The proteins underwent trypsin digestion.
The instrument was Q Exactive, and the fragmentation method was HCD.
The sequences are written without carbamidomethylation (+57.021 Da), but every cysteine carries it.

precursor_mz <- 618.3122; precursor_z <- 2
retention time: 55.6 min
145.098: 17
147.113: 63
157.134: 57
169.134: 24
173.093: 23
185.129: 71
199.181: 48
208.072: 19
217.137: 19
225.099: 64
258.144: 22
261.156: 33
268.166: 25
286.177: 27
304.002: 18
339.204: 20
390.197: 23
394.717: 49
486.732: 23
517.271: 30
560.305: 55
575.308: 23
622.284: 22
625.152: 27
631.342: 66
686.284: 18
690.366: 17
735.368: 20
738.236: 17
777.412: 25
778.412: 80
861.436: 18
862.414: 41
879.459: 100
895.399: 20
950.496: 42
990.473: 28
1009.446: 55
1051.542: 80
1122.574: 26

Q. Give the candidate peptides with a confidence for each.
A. LLNCIQDTMK - 0.99

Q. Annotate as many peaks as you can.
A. 147.113: y1; 199.181: a2; 622.284: y5; 735.368: y6; 895.399: y7; 1009.446: y8
Probably co-isolated: LATATFAGIENK (2+, m/z 618.34): 185.129: b2; 261.156: y2; 286.177: b3; 390.197: y3; 560.305: y5; 631.342: y6; 778.412: y7; 879.459: y8; 950.496: y9; 1051.542: y10; 1122.574: y11